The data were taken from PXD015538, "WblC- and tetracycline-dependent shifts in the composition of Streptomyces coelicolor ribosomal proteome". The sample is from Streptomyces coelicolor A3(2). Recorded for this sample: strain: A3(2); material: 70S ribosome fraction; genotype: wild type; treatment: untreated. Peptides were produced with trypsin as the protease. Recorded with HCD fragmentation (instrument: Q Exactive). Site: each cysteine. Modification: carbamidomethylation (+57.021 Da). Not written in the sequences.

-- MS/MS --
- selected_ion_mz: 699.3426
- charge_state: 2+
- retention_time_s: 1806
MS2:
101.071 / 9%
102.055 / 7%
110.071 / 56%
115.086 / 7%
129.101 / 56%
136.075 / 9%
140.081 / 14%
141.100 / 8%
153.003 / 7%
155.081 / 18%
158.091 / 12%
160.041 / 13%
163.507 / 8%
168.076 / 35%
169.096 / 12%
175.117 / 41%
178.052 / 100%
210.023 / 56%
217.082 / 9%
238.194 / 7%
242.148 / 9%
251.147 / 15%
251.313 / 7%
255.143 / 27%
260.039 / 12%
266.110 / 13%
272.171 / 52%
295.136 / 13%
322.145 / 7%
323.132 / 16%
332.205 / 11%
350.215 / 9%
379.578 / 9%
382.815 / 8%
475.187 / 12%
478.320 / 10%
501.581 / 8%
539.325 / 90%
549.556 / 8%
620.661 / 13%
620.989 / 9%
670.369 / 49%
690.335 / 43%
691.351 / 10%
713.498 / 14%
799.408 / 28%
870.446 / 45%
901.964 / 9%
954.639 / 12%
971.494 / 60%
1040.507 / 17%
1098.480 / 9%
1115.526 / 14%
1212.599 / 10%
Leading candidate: QGPGSTAEMPAVPR
Assignment confidence: 0.99
Mass error: -4.5 ppm
Bond coverage: 8 of 13
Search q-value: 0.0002
Organism: Streptomyces coelicolor
Fragment matches: a1 101.071 | imm E 102.055 | int GP 155.081 | a2 158.091 | b2-H2O 168.076 | int PA 169.096 | y1 175.117 | a3 255.143 | b3-NH3 266.110 | y2 272.171 | b4-NH3 323.132 | y5 539.325 | y6 670.369 | prec-H2O²⁺ 690.335 | y7 799.408 | y8 870.446 | y9 971.494 | y10-H2O 1040.507 | y12 1212.599